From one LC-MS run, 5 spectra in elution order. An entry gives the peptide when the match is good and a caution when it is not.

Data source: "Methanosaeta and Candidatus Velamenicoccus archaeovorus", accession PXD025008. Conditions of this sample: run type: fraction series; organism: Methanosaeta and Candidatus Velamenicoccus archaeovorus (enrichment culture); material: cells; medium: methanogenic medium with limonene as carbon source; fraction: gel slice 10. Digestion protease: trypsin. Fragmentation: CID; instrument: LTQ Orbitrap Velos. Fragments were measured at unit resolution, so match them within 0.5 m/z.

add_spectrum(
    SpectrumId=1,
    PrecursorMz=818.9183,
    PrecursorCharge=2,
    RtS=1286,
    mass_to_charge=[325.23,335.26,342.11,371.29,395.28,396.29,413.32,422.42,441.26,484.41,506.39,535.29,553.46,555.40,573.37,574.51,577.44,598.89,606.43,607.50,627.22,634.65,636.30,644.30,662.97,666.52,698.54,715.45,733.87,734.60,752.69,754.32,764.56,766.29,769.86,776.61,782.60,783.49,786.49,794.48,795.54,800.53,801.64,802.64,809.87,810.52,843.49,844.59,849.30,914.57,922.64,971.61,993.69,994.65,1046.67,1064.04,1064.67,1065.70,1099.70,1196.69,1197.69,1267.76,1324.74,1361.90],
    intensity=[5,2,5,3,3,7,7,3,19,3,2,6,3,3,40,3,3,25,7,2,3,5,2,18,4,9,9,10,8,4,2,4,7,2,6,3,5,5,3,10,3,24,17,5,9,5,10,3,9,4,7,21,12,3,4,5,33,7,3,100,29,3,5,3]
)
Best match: AVAAGAPGAGAGAAAPAEEK
Match confidence: secure, 99%
Alternative assignments: none in contention
Explained peaks: 413.32 is a6, 441.26 is b6, 555.40 is y5-H2O, 573.37 is y5, 574.51 is y5 13C, 577.44 is b8-H2O, 598.89 is y14(2+), 644.30 is y6, 662.97 is y16(2+), 666.52 is b9, 698.54 is y17(2+), 715.45 is y7, 776.61 is b11-H2O, 786.49 is y8, 794.48 is b11, 795.54 is b11 13C, 809.87 is precursor-H2O(2+), 843.49 is y9, 844.59 is y9 13C, 914.57 is y10, 922.64 is b13, 971.61 is y11, 993.69 is b14, 994.65 is b14 13C, 1046.67 is b15-H2O, 1064.67 is b15, 1065.70 is b15 13C, 1099.70 is y13, 1196.69 is y14, 1197.69 is y14 13C, 1267.76 is y15, 1324.74 is y16, 1361.90 is b18

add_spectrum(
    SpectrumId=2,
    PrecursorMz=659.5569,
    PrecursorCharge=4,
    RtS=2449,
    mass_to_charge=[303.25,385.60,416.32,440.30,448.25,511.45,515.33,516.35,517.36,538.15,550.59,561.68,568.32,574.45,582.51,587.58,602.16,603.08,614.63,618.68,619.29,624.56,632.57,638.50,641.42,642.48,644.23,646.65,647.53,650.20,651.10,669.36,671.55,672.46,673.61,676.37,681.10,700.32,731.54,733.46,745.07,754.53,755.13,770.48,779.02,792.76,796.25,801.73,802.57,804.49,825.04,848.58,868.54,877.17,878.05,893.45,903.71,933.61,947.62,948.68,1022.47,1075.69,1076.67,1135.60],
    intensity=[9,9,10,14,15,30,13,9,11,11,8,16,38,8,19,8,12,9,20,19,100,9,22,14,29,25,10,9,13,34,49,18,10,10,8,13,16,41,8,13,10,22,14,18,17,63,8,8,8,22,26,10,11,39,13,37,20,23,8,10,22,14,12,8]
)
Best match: YPNYAMNVGHQGEYAGITSAAHAGR
Match confidence: secure, 99%
Alternative assignments: none in contention
Explained peaks: 303.25 is y3, 440.30 is y4, 511.45 is y5, 538.15 is b4, 574.45 is b10(2+), 582.51 is y6, 638.50 is b11(2+), 669.36 is y7, 681.10 is y14(2+), 700.32 is y21(3+), 731.54 is b13(2+), 745.07 is y15(2+), 770.48 is y8, 792.76 is y23(3+), 825.04 is y24(3+), 848.58 is b15(2+), 877.17 is b16(2+), 933.61 is b17(2+), 948.68 is y19(2+)

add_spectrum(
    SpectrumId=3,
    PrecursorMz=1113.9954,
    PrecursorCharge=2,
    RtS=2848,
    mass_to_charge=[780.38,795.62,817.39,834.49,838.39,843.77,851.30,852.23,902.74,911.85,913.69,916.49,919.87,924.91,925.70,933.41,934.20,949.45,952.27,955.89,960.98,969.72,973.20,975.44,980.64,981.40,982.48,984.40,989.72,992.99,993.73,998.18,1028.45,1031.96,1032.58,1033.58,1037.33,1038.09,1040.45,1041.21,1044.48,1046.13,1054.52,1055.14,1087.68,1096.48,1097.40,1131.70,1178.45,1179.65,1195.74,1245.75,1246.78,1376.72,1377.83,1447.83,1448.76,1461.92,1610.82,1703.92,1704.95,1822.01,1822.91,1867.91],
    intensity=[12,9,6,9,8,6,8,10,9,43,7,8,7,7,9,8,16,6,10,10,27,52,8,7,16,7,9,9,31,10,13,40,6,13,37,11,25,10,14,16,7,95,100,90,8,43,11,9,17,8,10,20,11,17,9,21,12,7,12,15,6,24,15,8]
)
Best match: GANYPNYAMNVGHQGEYAGIT
Match confidence: secure, 99%
Alternative assignments: none in contention
Explained peaks: 780.38 is b7, 834.49 is b8-NH3, 838.39 is y8, 851.30 is b8, 911.85 is y17(2+), 934.20 is b17(2+), 969.72 is b18(2+), 975.44 is y9, 982.48 is b9, 992.99 is y18(2+), 998.18 is b19(2+), 1032.58 is y10, 1033.58 is y10 13C, 1054.52 is b20(2+), 1096.48 is b10, 1097.40 is b10 13C, 1131.70 is y11, 1195.74 is b11, 1245.75 is y12, 1246.78 is y12 13C, 1376.72 is y13, 1377.83 is y13 13C, 1447.83 is y14, 1448.76 is y14 13C, 1610.82 is y15, 1703.92 is b16, 1704.95 is b16 13C, 1822.01 is y17, 1822.91 is y17 13C

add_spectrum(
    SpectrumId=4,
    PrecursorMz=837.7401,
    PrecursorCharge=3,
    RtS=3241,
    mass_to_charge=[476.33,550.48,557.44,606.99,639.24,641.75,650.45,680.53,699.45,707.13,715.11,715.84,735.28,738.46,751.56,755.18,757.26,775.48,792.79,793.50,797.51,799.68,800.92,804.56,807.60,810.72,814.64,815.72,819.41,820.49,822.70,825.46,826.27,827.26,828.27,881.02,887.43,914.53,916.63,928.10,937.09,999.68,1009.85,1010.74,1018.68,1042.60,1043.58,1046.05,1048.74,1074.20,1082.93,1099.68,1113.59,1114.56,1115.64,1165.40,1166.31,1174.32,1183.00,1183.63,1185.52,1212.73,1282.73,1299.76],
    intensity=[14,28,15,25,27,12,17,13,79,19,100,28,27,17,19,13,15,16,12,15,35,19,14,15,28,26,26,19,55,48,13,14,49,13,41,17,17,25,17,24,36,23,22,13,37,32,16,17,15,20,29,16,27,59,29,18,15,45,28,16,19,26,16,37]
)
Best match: HQLLGMAYQGLNAN(+0.98)NM(+15.99)VYETVK
Match confidence: favoured, 80%
Alternative assignments: HQLLGMAYQGLNANN(+0.98)M(+15.99)VYETVK [outside chance, 15%]
Localization is not certain.
Explained peaks, taking the likeliest candidate: 476.33 is y4, 550.48 is b10(2+), 606.99 is b11(2+), 650.45 is y11(2+), 680.53 is b6, 699.45 is b13(2+), 707.13 is y12(2+), 738.46 is y6, 751.56 is b7, 757.26 is b14(2+), 799.68 is y14(2+), 881.02 is y15(2+), 887.43 is b16(2+), 914.53 is b8, 916.63 is y16(2+), 928.10 is b17-H2O(2+), 937.09 is b17(2+), 999.68 is y8, 1018.68 is b18(2+), 1042.60 is b9, 1043.58 is b9 13C, 1074.20 is b19-H2O(2+), 1099.68 is b10, 1114.56 is y9, 1115.64 is y9 13C, 1174.32 is b21-H2O(2+), 1185.52 is y10, 1212.73 is b11, 1299.76 is y11

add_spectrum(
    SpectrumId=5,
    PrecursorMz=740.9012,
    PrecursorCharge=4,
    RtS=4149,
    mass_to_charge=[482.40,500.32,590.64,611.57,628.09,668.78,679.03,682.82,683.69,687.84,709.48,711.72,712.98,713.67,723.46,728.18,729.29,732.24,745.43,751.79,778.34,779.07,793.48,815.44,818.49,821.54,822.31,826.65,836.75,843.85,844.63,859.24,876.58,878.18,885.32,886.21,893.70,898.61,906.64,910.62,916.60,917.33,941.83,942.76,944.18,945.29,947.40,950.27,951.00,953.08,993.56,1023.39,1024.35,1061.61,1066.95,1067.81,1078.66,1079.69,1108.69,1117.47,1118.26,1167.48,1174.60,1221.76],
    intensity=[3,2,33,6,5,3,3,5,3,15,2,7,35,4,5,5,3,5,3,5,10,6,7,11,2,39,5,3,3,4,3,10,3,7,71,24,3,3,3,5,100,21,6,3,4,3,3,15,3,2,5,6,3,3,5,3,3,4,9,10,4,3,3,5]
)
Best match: LTNGIEVTSYIPGIGHN(+0.98)LQEHSVVLIR
Match confidence: uncertain, 40%
Alternative assignments: LTNGIEVTSYIPGIGHNLQ(+0.98)EHSVVLIR [outside chance, 10%]; another sequence or form [uncertain, 50%]
Localization is not certain.
Explained peaks, taking the likeliest candidate: 500.32 is y4, 590.64 is y16(3+), 821.54 is y22(3+) or b23(3+), 859.24 is y23(3+), 885.32 is y16(2+), 916.60 is y25(3+), 950.27 is y26(3+), 1078.66 is b10, 1108.69 is y20-H2O(2+), 1117.47 is y20(2+)